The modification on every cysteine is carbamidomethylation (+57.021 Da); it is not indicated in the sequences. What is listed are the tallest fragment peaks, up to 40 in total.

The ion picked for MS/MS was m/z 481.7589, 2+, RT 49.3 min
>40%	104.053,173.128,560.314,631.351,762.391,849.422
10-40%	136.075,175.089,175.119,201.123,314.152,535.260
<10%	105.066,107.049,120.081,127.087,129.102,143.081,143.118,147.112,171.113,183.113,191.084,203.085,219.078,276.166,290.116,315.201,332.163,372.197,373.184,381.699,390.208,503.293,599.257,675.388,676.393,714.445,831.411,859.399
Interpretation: ISMAGLNTR
Conf.: almost certain
PTMs: none
Molecular formula: C39H71N13O13S
Calculated monoisotopic mass: 961.5015 Da
Bond coverage: 8 of 8
Protein: Aspartate aminotransferase (AXG93_3384s1440, A0A176WEN9)
Position in protein: 470-478
Species: Marchantia polymorpha
Measured neutral mass: 961.503 Da
Ions assigned: 175.119 -> y1 | 276.166 -> y2 | 390.208 -> y3 | 503.293 -> y4 | 560.314 -> y5 | 631.351 -> y6 | 762.391 -> y7 | 381.699 -> y7^2 | 849.422 -> y8 | 201.123 -> b2 | 332.163 -> b3 | 372.197 -> y3-H2O | 373.184 -> y3-NH3 | 831.411 -> y8-H2O | 183.113 -> b2-H2O | 314.152 -> b3-H2O | 173.128 -> a2 | 143.118 -> int(GL-CO) | 171.113 -> int(GL) | 175.089 -> int(MA-CO) | 191.084 -> int(SM-CO) | 203.085 -> int(MA) | 219.078 -> int(SM) | 290.116 -> int(SMA) | 104.053 -> immonium M

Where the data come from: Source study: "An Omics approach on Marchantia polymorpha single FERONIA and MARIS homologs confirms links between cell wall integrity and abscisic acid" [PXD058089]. Sample: Marchantia polymorpha. The study compares Marchantia polymorpha knock-down mutants of the FERONIA homolog (Mpfer-1) and the MARIS homolog (Mpmri-1) with wild-type Tak-1 and Tak-2 by transcriptomics and proteomics. It asks how these cell wall integrity components regulate defense and abscisic acid responses. Experimental condition: run type: fraction series; material: thallus with rhizoids; pooled conditions: Tak-1, Tak-2, Mpfer-1, Mpmri-1; extract: strong cation exchange fractionation; fraction: SCX fraction 7. Digestion protease: trypsin. MS/MS on Q Exactive Plus, fragmentation by HCD.